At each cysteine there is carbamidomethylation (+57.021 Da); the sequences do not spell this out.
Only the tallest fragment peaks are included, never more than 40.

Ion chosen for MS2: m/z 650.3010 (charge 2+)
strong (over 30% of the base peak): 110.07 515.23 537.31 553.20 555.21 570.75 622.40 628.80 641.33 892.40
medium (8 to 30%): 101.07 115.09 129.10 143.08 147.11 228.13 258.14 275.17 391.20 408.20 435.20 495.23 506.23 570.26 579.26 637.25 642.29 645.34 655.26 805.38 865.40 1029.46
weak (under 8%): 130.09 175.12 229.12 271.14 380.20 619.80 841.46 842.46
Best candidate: [Carbamyl]-VQHSCPICQK
Probability correct: 99%
Other contenders: none
Modifications: carbamylation on the N-terminus
Molecular formula: C52H86N18O17S2
Monoisotopic mass: 1298.5860 Da
Precursor mass error: +1.1 ppm
Explained intensity: 55%
Bonds covered: 8 of 9
Labelled peaks:
101.07	immonium Q
110.07	immonium H
115.09	a1
129.10	y1-H2O
130.09	y1-NH3
143.08	b1
147.11	y1
258.14	y2-NH3
271.14	b2
275.17	y2
380.20	a3
408.20	b3
435.20	y3
495.23	b4
506.23	y8-H2O^2+
515.23	y8^2+
570.26	y9-H2O^2+
570.75	y9-NH3^2+
579.26	y9^2+
637.25	b5-H2O
645.34	y5
655.26	b5
805.38	y6
865.40	b7
892.40	y7
1029.46	y8

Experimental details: Origin (species): Homo sapiens. Sample conditions: strain: U2OS; treatment: hydroxyurea; time: 2 h; extract: His10-SUMO-2 conjugate purification (denaturing). Proteolysis: trypsin. The technique used to fragment the peptides was HCD.